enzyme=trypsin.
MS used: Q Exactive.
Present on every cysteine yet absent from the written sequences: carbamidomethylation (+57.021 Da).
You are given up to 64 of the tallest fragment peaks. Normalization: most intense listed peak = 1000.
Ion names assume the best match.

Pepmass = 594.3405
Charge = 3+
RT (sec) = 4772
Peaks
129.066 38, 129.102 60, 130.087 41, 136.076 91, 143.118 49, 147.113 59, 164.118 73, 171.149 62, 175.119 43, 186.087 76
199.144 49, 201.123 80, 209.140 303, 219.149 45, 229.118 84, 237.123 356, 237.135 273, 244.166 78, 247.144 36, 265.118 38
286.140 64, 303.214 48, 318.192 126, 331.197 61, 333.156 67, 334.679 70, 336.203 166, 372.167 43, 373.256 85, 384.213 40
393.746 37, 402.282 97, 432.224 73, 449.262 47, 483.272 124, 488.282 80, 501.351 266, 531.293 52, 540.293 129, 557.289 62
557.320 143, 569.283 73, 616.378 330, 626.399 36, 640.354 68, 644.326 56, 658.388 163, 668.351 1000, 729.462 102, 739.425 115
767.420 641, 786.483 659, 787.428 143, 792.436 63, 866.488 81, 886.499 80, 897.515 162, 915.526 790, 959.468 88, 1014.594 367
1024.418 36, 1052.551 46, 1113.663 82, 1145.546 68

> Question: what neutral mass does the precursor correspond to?
Subtract 1.00728 from the m/z and multiply the result by 3: 1780.000 Da.

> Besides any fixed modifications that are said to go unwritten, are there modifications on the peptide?
Modifications to report: none.

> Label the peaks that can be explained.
{"y1 +K": 147.11, "y2 +R": 303.21, "y3 +V": 402.28, "y4 +V": 501.35, "y5 +D": 616.38, "y6 +L": 729.46, "y7 +G": 786.48, "y7^2+": 393.75, "y8 +E": 915.53, "y9 +V": 1014.59, "y10 +V": 1113.66, "b2 +HV": 237.14, "b3 +V": 336.20, "b4 +F": 483.27, "b5 +G": 540.29, "b6 +Q": 668.35, "b6^2+": 334.68, "b7 +V": 767.42, "b7^2+": 384.21, "b8 +V": 866.49, "b10 +EG": 1052.55, "y1-H2O": 129.10, "y1-NH3": 130.09, "y8-H2O": 897.52, "y8-H2O^2+": 449.26, "b3-H2O": 318.19, "a2": 209.14, "a6": 640.35, "a7": 739.43, "int VV-CO": 171.15, "int GQ": 186.09, "int VV": 199.14, "int VE-CO": 201.12, "int VF-CO": 219.15, "int VE": 229.12, "int VF": 247.14, "int VEG": 286.14, "int FGQ": 333.16, "int VFGQ": 432.22}

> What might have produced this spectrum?
HVVFGQVVEGLDVVRK (confidence 0.99)

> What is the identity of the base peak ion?
It is b6 at m/z 668.351: the first 6 residues (HVVFGQ), charge 1+.

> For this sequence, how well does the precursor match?
The calculated value is m/z 594.3405, and the resulting error is +0.1 ppm.

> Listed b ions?
b2, b3, b4, b5, b6, b7, b8 and b10.

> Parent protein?
Peptidyl-prolyl cis-trans isomerase (ppiaa, A0A8P4GLS2), residues 126 to 141.